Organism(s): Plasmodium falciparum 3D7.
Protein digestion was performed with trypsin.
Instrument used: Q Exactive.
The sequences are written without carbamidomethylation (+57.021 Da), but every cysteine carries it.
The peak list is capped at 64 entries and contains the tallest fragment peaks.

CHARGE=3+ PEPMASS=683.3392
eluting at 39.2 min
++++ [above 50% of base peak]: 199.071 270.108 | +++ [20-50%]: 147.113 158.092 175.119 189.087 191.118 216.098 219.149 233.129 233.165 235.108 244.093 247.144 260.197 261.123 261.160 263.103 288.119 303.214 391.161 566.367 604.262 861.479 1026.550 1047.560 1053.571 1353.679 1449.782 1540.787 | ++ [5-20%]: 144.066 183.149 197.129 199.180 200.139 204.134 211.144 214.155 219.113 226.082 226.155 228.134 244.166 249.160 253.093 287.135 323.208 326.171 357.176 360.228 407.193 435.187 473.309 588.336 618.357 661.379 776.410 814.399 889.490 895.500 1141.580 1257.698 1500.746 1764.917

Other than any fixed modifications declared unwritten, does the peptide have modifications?
No, there is none to report.

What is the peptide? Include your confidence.
DTAFLFGNEGTGIHDNVLK
ID confidence: 0.99
Other candidates: none

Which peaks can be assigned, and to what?
199.071 -> b2-H2O | 270.108 -> b3-H2O | 288.119 -> b3 | 147.113 -> y1 | 1053.571 -> y10 | 216.098 -> internal GTG | 1353.679 -> y13 | 260.197 -> y2 | 189.087 -> a2 | 895.500 -> y8 | 473.309 -> y4 | 435.187 -> b4 | 1500.746 -> y14 | 588.336 -> y5 | 407.193 -> a4